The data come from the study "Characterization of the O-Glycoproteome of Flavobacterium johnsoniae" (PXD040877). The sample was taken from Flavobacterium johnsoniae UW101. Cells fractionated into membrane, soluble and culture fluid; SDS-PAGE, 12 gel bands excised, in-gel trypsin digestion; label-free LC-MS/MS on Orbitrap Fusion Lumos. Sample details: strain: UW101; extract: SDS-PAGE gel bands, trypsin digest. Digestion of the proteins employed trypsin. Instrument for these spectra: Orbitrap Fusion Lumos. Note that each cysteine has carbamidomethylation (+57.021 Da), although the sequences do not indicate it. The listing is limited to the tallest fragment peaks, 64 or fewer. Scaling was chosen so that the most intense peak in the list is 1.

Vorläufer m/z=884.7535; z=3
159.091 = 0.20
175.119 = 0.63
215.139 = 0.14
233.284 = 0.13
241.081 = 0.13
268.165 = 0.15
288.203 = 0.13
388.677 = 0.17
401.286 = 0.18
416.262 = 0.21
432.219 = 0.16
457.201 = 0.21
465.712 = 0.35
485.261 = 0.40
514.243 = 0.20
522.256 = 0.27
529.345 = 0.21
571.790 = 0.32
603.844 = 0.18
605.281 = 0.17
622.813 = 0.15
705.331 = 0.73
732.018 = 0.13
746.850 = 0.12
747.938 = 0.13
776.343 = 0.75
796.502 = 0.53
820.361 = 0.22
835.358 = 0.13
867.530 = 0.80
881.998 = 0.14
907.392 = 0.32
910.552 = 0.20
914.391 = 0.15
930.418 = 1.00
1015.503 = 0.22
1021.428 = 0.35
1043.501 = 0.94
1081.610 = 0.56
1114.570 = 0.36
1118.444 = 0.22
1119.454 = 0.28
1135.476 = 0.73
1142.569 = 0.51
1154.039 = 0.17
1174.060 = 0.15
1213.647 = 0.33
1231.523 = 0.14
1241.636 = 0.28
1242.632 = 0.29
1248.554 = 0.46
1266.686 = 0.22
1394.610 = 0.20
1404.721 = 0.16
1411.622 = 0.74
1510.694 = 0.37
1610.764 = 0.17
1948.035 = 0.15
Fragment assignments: [(159.091, "immonium W"), (175.119, "y(1)"), (268.165, "PGL internal"), (388.677, "b(7)++"), (432.219, "y(3)"), (457.201, "b(9)-NH3++"), (465.712, "b(9)++"), (522.256, "b(10)++"), (571.790, "b(11)++"), (605.281, "b(5)"), (705.331, "y(5)"), (746.850, "y(12)-H2O++"), (776.343, "b(7)"), (820.361, "y(6)"), (907.392, "y(7)"), (930.418, "b(9)"), (1015.503, "a(10)"), (1021.428, "y(8)"), (1043.501, "b(10)"), (1114.570, "a(11)"), (1118.444, "y(9)-NH3"), (1119.454, "y(9)-NH3 13C"), (1135.476, "y(9)"), (1142.569, "b(11)"), (1154.039, "y(20)-H2O++"), (1213.647, "a(12)"), (1231.523, "y(10)-NH3"), (1241.636, "b(12)"), (1242.632, "b(12) 13C"), (1248.554, "y(10)"), (1394.610, "y(11)-NH3"), (1411.622, "y(11)"), (1510.694, "y(12)")]
Candidate: RNGYNGNPGLVVYINNSDSWQER, 99%
Mods: none; Formula: C114H170N36O38; Calculated monoisotopic mass: 2651.2477 Da; Precursor error: -3.4 ppm; Bond coverage: 14 of 22; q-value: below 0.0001; From protein: Candidate alpha amylase Glycoside hydrolase family 13 (Fjoh_1948, A5FII4); Order not fixed by the main ion series: R1-N5, G6-N7, P8-G9, S19-W20, Q21-E22